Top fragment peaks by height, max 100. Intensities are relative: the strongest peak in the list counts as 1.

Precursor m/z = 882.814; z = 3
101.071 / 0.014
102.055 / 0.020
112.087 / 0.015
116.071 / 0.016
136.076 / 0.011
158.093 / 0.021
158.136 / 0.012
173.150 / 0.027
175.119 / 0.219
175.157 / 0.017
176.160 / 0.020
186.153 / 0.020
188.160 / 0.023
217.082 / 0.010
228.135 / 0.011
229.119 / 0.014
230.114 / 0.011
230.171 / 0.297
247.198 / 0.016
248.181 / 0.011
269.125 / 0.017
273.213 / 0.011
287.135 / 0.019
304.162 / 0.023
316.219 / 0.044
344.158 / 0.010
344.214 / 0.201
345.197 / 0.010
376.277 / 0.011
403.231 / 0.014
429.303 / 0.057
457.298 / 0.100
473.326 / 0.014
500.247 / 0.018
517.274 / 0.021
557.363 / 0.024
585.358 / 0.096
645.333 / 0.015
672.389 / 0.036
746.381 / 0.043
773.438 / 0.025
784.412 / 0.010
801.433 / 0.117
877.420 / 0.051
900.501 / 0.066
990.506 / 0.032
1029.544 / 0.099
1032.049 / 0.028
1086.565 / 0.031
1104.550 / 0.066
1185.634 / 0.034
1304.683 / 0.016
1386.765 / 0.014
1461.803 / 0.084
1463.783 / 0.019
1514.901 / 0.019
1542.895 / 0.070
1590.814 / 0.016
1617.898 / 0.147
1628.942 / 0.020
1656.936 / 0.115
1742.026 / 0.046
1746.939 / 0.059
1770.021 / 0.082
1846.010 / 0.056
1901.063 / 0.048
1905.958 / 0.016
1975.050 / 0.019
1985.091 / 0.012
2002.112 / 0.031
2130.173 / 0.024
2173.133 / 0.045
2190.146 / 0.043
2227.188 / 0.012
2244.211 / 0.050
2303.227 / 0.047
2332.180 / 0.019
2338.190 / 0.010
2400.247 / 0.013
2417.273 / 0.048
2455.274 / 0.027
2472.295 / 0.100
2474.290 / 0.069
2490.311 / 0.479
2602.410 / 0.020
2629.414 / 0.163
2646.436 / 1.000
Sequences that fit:
  [+229.1629]-NLQSEVEGVK[+229.1629]NIMTQNVER: confident
Modifications: a TMT 6/10/11-plex tag on the N-terminus and a TMT 6/10/11-plex tag on K10 | Calculated monoisotopic mass: 2645.4212 Da | Matched intensity: 75% | Backbone bonds with an ion: 18 of 18 | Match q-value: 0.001 | Protein match: Vesicle-associated membrane protein 8 (VAMP8, Q9BV40) | Position in protein: 15-33 | Residues the ladder does not order: none
Matched peaks: 2646.436 is prec; 230.171 is cleaved tag; 175.119 is y1; 344.214 is b1; 1617.898 is y12; 801.433 is b5; 1656.936 is b11; 457.298 is b2; 1029.544 is b7; 585.358 is b3; 1461.803 is y10; 1770.021 is b12; 1542.895 is b10; 900.501 is b6; 1104.550 is y9; 1746.939 is y13; 429.303 is a2; 1846.010 is y14; 877.420 is y7; 2244.211 is b16; 1901.063 is b13; 2303.227 is y18; 1742.026 is a12; 2173.133 is y17-NH3; 316.219 is a1; 746.381 is y6; 2190.146 is y17; 672.389 is b4; 1185.634 is b9; 990.506 is y8; 2002.112 is b14; 1086.565 is b8; 773.438 is a5; 557.363 is a3; 2130.173 is b15; 304.162 is y2; 158.093 is y1-NH3; 517.274 is y4; 1628.942 is a11; 102.055 is imm(E); 1514.901 is a10; 1975.050 is y15; 287.135 is y2-NH3; 500.247 is y4-NH3; 645.333 is y5; 112.087 is imm(R-NH3); 101.071 is imm(Q); 229.119 is int EV; 403.231 is y3; 1985.091 is b14-NH3; 2227.188 is b16-NH3; 230.114 is int TQ; 228.135 is int NI; 217.082 is int SE; 784.412 is b5-NH3; 344.158 is int TQN

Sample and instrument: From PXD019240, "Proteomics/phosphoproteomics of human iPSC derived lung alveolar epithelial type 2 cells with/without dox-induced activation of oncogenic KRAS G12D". This sample is of Homo sapiens origin. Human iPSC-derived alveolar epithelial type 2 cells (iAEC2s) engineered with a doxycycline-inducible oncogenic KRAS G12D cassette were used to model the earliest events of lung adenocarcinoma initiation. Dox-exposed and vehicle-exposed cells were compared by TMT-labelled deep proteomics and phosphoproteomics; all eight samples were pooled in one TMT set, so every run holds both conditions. Conditions of this sample: strain: iPSC line with NKX2-1 GFP and SFTPC tdTomato reporters; material: iPSC-derived alveolar epithelial type 2 cells; genotype: doxycycline-inducible KRAS G12D in AAVS1; extract: whole proteome; tmt mix: doxycycline vs vehicle. Enzyme used for proteolysis: trypsin. Which instrument? Q Exactive HF-X. These are deconvoluted peaks, so an ion of higher charge, the precursor included, can appear at its 1+ m/z.